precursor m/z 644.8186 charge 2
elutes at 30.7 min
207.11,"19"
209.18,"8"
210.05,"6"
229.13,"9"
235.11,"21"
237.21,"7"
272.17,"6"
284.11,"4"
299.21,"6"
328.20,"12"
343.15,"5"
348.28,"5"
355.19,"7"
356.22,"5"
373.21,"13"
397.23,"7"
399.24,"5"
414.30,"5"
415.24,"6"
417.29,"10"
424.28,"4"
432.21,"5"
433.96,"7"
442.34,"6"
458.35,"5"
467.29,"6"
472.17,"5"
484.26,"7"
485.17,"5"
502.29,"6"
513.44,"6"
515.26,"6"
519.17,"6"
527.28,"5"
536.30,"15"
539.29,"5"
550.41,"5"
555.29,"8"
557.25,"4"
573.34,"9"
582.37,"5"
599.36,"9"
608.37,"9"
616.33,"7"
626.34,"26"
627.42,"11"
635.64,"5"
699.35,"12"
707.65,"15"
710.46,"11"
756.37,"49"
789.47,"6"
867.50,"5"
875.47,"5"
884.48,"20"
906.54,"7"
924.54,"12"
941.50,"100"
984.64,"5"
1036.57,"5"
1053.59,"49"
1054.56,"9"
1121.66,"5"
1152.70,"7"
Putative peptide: SFIGQGYYPTR, 99%
Explained intensity: 43%; Cleavages seen: 7 of 10; Observed mass: 1287.623 Da
Annotation: 207.11 is a(2), 235.11 is b(2), 348.28 is b(3), 355.19 is y(3)-H2O, 373.21 is y(3), 515.26 is b(5)-H2O, 536.30 is y(4), 573.34 is b(6)-NH3, 699.35 is y(5), 756.37 is y(6), 867.50 is y(7)-NH3, 884.48 is y(7), 941.50 is y(8), 1036.57 is y(9)-H2O, 1054.56 is y(9)

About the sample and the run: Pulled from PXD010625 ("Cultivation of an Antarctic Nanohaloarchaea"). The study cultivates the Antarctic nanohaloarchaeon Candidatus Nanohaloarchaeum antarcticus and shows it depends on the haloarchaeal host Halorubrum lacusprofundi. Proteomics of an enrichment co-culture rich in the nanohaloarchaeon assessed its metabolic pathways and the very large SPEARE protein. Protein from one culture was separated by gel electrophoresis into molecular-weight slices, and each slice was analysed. Conditions of this sample: run type: fraction series; organism: Candidatus Nanohaloarchaeum antarcticus with Halorubrum lacusprofundi (enrichment co-culture); material: cells (whole cell protein extract); extract: SDS-PAGE gel slice, in-gel trypsin digest; fraction: gel slice 175-315 kDa. The proteins underwent trypsin digestion. Instrument = Orbitrap Fusion Lumos. Fragments were measured at unit resolution, so match them within 0.5 m/z.